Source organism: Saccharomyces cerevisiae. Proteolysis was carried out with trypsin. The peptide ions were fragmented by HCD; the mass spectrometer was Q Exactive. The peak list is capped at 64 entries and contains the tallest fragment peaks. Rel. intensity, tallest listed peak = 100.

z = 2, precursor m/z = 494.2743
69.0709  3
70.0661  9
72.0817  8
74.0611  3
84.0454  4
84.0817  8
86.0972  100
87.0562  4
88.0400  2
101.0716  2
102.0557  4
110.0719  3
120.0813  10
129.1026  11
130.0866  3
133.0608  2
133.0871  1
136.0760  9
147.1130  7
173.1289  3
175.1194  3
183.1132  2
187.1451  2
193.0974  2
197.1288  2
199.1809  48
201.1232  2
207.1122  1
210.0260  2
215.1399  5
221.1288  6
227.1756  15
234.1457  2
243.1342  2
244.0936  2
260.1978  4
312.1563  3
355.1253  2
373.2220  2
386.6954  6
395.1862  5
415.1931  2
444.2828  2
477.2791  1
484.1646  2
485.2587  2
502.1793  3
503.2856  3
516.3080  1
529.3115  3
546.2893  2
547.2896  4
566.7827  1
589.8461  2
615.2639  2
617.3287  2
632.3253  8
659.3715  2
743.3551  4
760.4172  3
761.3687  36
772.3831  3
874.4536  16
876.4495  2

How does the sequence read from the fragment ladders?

The precursor's neutral mass is 986.534 Da, given m/z 494.2743 and charge 2+.

The y series is read from the C-terminus and starts from water plus a proton (19.018):
y1 147.1130: +128.0952 = K
y2 260.1978: +113.0848 = L/I
y4 503.2856: +243.0878 = a gap that could be D + Q, or E + N, or G + W
y5 632.3253: +129.0397 = E
y6 761.3687: +129.0434 = E
y7 874.4536: +113.0849 = L/I
Whole peptide (MH+) minus the last y ion: 113.09 = L/I

b ladder, read from the N-terminal end, beginning with a proton (1.007):
b2 227.1756: +226.1683 = perhaps L/I + L/I
b4 485.2587: +258.0831 = perhaps E + E

That gives LLEE(243.0878 Da)LK; these steps do not settle the rest. L = Leu or Ile.

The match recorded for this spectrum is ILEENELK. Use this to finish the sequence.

Gap 243.0878 -> NE (243.086)
The whole peptide comes to 986.528 Da, against 986.534 measured.

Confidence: 0.99
Annotated peaks: 147.1130 -> y(1) +K; 260.1978 -> y(2) +L; 503.2856 -> y(4) +NE; 632.3253 -> y(5) +E; 761.3687 -> y(6) +E; 874.4536 -> y(7) +L; 227.1756 -> b(2) +IL; 485.2587 -> b(4) +EE; 129.1026 -> y(1)-18; 130.0866 -> y(1)-17; 743.3551 -> y(6)-18; 199.1809 -> a(2); 215.1399 -> internal LE-28; 243.1342 -> internal LE; 244.0936 -> internal EN; 502.1793 -> internal EENE; 84.0454 -> immonium E-18; 84.0817 -> immonium K-17; 86.0972 -> immonium L/I; 87.0562 -> immonium N; 102.0557 -> immonium E